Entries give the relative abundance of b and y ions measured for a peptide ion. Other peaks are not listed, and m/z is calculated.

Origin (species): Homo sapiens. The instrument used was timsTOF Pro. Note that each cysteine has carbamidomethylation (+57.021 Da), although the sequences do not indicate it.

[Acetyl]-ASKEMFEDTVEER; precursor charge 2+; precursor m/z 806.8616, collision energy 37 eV
304.162	462	y2
329.182	395	b3
433.204	455	y3
458.225	485	b4
532.273	313	y4
589.265	999	b5
633.320	611	y5
748.347	522	y6
865.376	470	b7
877.390	768	y7
980.403	447	b8
1024.458	410	y8
1155.499	537	y9
1284.541	67	y10
1412.636	693	y11

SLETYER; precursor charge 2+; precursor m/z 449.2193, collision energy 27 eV
304.162	68	y2
330.166	161	b3
467.225	212	y3
568.273	306	y4
594.277	82	b5
697.315	999	y5
810.399	155	y6

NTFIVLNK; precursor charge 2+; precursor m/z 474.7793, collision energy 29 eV
216.098	474	b2
363.166	449	b3
374.240	813	y3
473.308	838	y4
476.250	635	b4
575.319	999	b5
586.392	762	y5
688.403	898	b6

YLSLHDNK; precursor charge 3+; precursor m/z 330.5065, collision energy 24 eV
261.156	278	y2
357.182	999	y6²⁺
376.183	287	y3
422.203	460	b7²⁺
513.242	756	y4
626.326	200	y5
713.358	869	y6

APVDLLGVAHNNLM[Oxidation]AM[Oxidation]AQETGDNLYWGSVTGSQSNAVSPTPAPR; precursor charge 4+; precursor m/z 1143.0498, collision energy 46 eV
505.275	513	y10²⁺
612.820	500	y12²⁺
684.847	597	y14²⁺
725.394	666	y7
824.462	62	y8
856.932	999	y18²⁺
1009.543	569	y10
1088.045	749	y21²⁺
1141.033	736	b22²⁺
1224.633	354	y12
1311.665	520	y13
1368.687	534	y14

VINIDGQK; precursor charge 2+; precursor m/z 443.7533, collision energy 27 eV
327.203	530	b3
332.193	547	y3
447.220	956	y4
560.304	634	y5
674.347	999	y6
787.431	539	y7

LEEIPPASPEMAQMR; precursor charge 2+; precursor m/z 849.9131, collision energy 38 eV
243.134	682	b2
372.177	836	b3
582.313	221	b5
636.296	624	y5
862.391	643	y7
949.423	586	y8
1117.513	999	y10
1214.566	471	y11

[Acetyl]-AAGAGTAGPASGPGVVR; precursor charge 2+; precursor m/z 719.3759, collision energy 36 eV
242.114	243	b3
274.187	416	y2
313.151	352	b4
370.172	358	b5
430.277	370	y4
471.220	271	b6
527.330	641	y5
542.257	375	b7
584.352	999	y6
599.278	375	b8
671.383	306	y7
742.421	491	y8
839.473	519	y9
896.495	600	y10
967.532	214	y11
1068.580	578	y12
1125.601	277	y13
1253.660	323	y15